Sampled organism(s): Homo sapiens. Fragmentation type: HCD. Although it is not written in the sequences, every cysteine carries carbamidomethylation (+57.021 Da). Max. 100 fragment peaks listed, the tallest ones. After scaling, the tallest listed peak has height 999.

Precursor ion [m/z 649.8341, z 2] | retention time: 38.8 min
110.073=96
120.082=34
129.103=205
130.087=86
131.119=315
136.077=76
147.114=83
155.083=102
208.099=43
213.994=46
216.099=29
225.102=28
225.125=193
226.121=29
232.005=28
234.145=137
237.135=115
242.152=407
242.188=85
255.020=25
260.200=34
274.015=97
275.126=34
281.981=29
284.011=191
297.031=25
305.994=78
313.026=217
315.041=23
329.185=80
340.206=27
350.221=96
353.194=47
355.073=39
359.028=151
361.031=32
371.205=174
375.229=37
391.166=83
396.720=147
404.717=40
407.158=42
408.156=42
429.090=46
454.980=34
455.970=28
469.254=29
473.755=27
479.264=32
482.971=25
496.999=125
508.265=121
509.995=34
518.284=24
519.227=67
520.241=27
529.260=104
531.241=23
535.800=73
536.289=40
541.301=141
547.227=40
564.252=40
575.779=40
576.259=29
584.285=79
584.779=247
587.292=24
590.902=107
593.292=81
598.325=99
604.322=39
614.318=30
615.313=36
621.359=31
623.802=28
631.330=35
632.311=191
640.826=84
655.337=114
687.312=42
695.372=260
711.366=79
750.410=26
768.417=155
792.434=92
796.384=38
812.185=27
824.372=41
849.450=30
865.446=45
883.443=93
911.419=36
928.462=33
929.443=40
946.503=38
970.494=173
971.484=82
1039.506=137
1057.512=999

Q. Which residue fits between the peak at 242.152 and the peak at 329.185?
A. A residue mass of 87.032, that of serine (S), matches the observed gap of 87.033.

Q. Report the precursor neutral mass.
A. (m/z − 1.00728) × 2 = 1297.654 Da.

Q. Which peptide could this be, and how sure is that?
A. LQSSDLFHHSK
Confidence: 99%

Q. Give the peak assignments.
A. 110.073 immonium H | 120.082 immonium F | 129.103 y1-H2O | 130.087 y1-NH3 | 147.114 y1 | 216.099 int. QS | 225.125 b2-NH3 | 234.145 y2 | 242.152 b2 | 275.126 int. HH | 329.185 b3 | 353.194 y3-H2O | 371.205 y3 | 508.265 y4 | 529.260 y9^2+ | 531.241 b5 | 584.285 y10-H2O^2+ | 584.779 y10-NH3^2+ | 593.292 y10^2+ | 640.826 parent-H2O^2+ | 655.337 y5 | 750.410 y6-H2O | 768.417 y6 | 865.446 y7-H2O | 883.443 y7 | 911.419 b8-NH3 | 928.462 b8 | 970.494 y8 | 1039.506 y9-H2O | 1057.512 y9